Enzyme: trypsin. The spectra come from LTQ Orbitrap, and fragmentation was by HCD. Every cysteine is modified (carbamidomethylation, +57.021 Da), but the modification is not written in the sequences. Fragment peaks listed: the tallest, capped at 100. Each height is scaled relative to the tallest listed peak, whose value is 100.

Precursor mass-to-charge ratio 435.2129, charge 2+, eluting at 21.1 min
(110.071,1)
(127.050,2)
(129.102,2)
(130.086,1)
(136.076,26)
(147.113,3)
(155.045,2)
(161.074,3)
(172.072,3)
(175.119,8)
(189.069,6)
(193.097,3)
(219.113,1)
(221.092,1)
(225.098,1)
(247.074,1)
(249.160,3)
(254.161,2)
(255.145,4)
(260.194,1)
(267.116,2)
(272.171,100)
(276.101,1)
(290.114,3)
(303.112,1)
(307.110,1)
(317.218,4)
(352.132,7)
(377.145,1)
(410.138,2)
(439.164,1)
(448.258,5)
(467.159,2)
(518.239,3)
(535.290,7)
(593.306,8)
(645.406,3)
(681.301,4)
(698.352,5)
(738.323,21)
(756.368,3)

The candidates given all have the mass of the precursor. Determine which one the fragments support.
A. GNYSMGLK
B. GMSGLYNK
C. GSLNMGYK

A, i.e. GNYSMGLK. b and y ions matched to peaks: 7 for A, 3 for B and 1 for C.

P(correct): 0.99
Identified fragments: 129.102 y1-H2O, 130.086 y1-NH3, 136.076 imm. Y, 147.113 y1, 155.045 b2-NH3, 172.072 b2, 260.194 y2, 276.101 int(SMG), 317.218 y3, 439.164 int(YSMG), 448.258 y4, 535.290 y5, 698.352 y6
Probably mixed in: MGYMDPR, charge 2, m/z 435.19; its peaks: 175.119 y1, 189.069 b2, 272.171 y2, 352.132 b3, 518.239 y4, 681.301 y5, 738.323 y6